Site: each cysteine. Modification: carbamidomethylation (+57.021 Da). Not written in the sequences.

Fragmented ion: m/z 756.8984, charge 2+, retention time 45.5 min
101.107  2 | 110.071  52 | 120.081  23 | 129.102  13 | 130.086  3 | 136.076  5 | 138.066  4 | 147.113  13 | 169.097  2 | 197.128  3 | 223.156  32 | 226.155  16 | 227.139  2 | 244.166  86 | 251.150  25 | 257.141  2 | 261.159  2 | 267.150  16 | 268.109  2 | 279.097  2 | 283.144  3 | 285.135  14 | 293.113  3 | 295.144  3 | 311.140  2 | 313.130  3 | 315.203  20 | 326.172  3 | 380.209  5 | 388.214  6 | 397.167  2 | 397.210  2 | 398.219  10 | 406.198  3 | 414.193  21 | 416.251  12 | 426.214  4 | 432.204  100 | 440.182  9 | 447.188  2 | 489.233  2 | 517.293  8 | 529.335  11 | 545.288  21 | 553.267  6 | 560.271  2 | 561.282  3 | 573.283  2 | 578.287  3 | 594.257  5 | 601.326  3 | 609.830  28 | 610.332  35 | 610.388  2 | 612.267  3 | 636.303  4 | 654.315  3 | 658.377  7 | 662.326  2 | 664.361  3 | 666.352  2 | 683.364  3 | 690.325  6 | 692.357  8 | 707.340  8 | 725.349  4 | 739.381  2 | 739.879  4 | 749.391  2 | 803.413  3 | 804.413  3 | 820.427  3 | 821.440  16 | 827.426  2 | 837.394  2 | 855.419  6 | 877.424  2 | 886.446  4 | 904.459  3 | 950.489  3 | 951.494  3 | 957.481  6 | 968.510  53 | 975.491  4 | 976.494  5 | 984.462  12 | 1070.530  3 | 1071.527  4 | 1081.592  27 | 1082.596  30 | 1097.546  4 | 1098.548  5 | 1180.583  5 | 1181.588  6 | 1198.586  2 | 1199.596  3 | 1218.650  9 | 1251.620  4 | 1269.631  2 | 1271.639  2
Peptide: FFHIFYELTAPK, probability 99%
Monoisotopic mass: 1511.7813 Da
Precursor mass error: +0.6 ppm
Intensity explained: 85%
Bonds covered: 11 of 11
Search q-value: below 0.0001
Fragment annotation: 147.113 [y1], 244.166 [y2], 315.203 [y3], 416.251 [y4], 529.335 [y5], 658.377 [y6], 821.440 [y7], 968.510 [y8], 1081.592 [y9], 1218.650 [y10], 609.830 [y10²⁺], 683.364 [y11²⁺], 295.144 [b2], 432.204 [b3], 545.288 [b4], 692.357 [b5], 855.419 [b6], 984.462 [b7], 1097.546 [b8], 1198.586 [b9], 1269.631 [b10], 129.102 [y1-H2O], 130.086 [y1-NH3], 226.155 [y2-H2O], 227.139 [y2-NH3], 804.413 [y7-NH3], 414.193 [b3-H2O], 1180.583 [b9-H2O], 1251.620 [b10-H2O], 267.150 [a2], 517.293 [a4], 664.361 [a5], 827.426 [a6], 169.097 [internal-AP], 223.156 [internal-HI-CO], 251.150 [internal-HI], 257.141 [internal-FH-CO], 261.159 [internal-IF], 283.144 [internal-FY-CO], 285.135 [internal-FH], 293.113 [internal-YE], 311.140 [internal-FY], 398.219 [internal-FHI], 406.198 [internal-YEL], 440.182 [internal-FYE], 553.267 [internal-IFYE], 561.282 [internal-HIFY], 101.107 [K immonium], 110.071 [H immonium], 120.081 [F immonium], 136.076 [Y immonium], 610.332 [y10²⁺+i], 1082.596 [y9+i], 1098.548 [b8+i], 1181.588 [b9-H2O+i]

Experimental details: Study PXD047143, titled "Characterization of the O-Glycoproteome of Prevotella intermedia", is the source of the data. The sample analysed here came from Prevotella intermedia ATCC 25611 = DSM 20706. Digest: trypsin. The instrument in this experiment was Orbitrap Fusion Lumos.